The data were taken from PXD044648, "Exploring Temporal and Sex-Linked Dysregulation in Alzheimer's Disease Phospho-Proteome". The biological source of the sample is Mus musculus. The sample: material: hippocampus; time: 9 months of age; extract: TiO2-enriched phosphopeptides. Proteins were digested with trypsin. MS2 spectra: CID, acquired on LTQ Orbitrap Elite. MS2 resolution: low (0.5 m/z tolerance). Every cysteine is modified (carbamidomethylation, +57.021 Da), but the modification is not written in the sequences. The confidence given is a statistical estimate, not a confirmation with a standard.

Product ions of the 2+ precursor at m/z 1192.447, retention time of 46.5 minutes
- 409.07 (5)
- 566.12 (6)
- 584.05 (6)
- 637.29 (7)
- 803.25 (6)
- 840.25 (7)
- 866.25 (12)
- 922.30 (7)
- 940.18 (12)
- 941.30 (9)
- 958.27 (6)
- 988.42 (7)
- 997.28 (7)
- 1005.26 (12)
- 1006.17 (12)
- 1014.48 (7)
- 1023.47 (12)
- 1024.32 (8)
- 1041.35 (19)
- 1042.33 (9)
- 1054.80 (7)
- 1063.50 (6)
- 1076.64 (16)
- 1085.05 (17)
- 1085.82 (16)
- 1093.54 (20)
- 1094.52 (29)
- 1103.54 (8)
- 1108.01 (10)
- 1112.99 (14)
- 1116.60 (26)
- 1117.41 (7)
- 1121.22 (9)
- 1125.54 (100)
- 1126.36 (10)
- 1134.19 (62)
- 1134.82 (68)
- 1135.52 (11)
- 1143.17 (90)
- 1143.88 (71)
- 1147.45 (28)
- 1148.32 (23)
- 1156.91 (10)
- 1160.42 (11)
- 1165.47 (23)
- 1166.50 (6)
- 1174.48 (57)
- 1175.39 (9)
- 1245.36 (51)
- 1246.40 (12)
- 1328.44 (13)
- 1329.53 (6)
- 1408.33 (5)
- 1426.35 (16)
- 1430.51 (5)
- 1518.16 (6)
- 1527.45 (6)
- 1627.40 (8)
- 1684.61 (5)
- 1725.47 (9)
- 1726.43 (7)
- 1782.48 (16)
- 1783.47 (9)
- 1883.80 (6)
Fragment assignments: 409.07 = y3 | 584.05 = b5-H2O | 637.29 = y5 | 840.25 = b8-NH3 | 866.25 = y7 | 940.18 = b9-H2O | 958.27 = b9 | 997.28 = y17-H2O++ | 1014.48 = y18-H3PO4++ | 1041.35 = b10-H3PO4 | 1042.33 = b10-H3PO4 isotope | 1063.50 = y18++ | 1121.22 = b10-H2O | 1143.17 = prec-H3PO4++ | 1147.45 = y10-H3PO4 | 1245.36 = y10 | 1246.40 = y10 isotope | 1328.44 = y11-H3PO4 | 1329.53 = y11-H3PO4 isotope | 1408.33 = y11-H2O | 1426.35 = y11 | 1518.16 = b13 | 1527.45 = y12 | 1627.40 = y14-H3PO4 | 1684.61 = y15-H3PO4 | 1725.47 = y14 | 1726.43 = y14 isotope | 1782.48 = y15 | 1783.47 = y15 isotope | 1883.80 = y16
Shortlist: {"EENQTGPTTT(+79.97)PS(+79.97)DTQDLDM(+15.99)K": "80%", "EENQTGPTTT(+79.97)PSDT(+79.97)QDLDM(+15.99)K": "15%"}
Protein match: Paralemmin-1 (Palm, Q9Z0P4)
Residues: 354-373